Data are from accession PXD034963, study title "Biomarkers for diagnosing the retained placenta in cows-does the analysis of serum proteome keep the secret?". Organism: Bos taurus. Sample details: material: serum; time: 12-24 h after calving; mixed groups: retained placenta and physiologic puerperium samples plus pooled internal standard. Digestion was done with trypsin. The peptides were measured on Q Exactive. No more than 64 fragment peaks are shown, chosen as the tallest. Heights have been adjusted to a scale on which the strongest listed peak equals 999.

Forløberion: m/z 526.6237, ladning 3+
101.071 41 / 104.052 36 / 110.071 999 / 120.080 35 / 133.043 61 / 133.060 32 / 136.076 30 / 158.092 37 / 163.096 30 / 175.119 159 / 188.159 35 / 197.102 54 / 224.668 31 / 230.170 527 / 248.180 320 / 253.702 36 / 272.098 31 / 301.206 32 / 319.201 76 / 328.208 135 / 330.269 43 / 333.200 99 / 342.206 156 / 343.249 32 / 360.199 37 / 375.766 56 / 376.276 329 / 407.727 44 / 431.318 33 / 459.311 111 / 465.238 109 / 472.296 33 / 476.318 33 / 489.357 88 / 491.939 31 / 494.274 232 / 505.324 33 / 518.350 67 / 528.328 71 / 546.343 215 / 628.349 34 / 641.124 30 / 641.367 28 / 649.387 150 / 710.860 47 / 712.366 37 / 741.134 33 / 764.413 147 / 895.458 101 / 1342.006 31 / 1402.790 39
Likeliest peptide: K(+229.16)TSHMDC(+57.02)IK(+229.16)
Confidence: 65%
Lower-ranked matches: (+229.16)-KTSHMDC(+57.02)IK(+229.16), probability 35%
Organism: Bos taurus | Measured neutral mass: 1576.849 Da
Ions assigned, taking the likeliest candidate:
- M immonium, 104.052
- H immonium, 110.071
- C(cam) immonium, 133.043
- intact tag, 230.170
- a1, 330.269
- b4-H2O(2+), 333.200
- b4(2+), 342.206
- y1, 376.276
- b5(2+), 407.727
- a2, 431.318
- b2, 459.311
- b6(2+), 465.238
- y2, 489.357
- a3, 518.350
- b3-H2O, 528.328
- b3, 546.343
- y3, 649.387
- y4, 764.413
- y5, 895.458